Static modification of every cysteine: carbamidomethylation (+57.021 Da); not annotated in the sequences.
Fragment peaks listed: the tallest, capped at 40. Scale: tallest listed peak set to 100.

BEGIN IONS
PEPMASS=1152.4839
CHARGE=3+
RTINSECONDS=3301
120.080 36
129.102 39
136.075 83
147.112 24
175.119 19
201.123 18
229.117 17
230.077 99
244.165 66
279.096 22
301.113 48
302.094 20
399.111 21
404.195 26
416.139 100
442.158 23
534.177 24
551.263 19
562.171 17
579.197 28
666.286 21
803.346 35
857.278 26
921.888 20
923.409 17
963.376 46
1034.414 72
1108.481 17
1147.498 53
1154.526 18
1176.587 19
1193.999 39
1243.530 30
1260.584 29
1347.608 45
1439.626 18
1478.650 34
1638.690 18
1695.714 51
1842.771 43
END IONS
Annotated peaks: 147.112: y1, 244.165: y2, 404.195: y3, 551.263: y4, 666.286: y5, 803.346: y6, 963.376: y7, 1034.414: y8, 1147.498: y9, 1260.584: y10, 1347.608: y11, 1478.650: y12, 1638.690: y13, 1695.714: y14, 1842.771: y15, 921.888: y15(2+), 1193.999: y21(2+), 1243.530: y22(2+), 230.077: b2, 301.113: b3, 416.139: b4, 579.197: b5, 129.102: y1-18, 399.111: b4-17, 562.171: b5-17, 201.123: internal-SL, 229.117: internal-DI, 279.096: internal-DY, 442.158: internal-DYY, 120.080: immonium F, 136.075: immonium Y
Sequence: NDADYYDIVGDESGVFGCMSLLACHDFCPK (secure)
Formula: C148H215N37O51S4
Matched intensity: 87%
Backbone bonds with an ion: 21 of 29
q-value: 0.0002
Measured neutral mass: 3454.430 Da

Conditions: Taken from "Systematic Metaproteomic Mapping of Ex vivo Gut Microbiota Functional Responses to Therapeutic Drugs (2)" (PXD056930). The sample: organism: human gut metagenome; material: feces (ex vivo cultured gut microbiota). Protease used: trypsin. Mass spectrometer Orbitrap Exploris 480, fragmentation HCD.